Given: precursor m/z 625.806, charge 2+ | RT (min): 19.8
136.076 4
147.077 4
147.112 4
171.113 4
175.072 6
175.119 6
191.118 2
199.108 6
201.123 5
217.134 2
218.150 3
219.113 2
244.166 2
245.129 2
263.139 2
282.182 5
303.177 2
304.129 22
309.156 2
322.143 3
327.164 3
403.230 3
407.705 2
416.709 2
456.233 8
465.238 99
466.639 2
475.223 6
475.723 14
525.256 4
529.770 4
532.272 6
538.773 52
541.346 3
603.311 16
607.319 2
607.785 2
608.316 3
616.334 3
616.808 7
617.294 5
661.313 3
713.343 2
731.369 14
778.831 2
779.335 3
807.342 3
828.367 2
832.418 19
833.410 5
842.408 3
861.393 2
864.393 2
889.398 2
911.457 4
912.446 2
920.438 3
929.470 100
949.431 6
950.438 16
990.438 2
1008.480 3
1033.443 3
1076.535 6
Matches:
1. SSFPTQAEVER	0.99
Calculated mass: 1249.5939 Da
Share of listed intensity explained: 74%
Protein: Zinc fingers and homeoboxes protein 2 (Zhx2, Q8C0C0)
Neutral mass: 1249.597 Da
Residues the ladder does not order: V9-E10
Labelled peaks: 929.47 y8+ | 465.24 y8++ | 538.77 y9++ | 304.13 b3-H2O+ | 832.42 y7+ | 603.31 y5+ | 731.37 y6+ | 456.23 y8-H2O++ | 199.11 internal PT | 532.27 y4+ | 175.07 b2+ | 1076.54 y9+ | 175.12 y1+ | 617.29 precursor-NH3++ | 171.11 internal PT-CO | 911.46 y8-H2O+ | 529.77 y9-H2O++ | 147.08 a2+ | 322.14 b3+ | 327.16 internal PTQ | 403.23 y3+ | 309.16 internal PTQ-H2O | 407.71 y7-H2O++ | 416.71 y7++ | 217.13 internal FP-CO | 245.13 internal FP | 912.45 y8-NH3+

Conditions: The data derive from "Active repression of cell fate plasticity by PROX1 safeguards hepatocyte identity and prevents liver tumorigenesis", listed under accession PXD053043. Sample organism: Mus musculus. Conditions of this sample: strain: C57BL/6N; extract: nuclear lysate immunoprecipitation. Proteins were cut into peptides with trypsin. MS2 spectra: HCD, acquired on Orbitrap Exploris 480.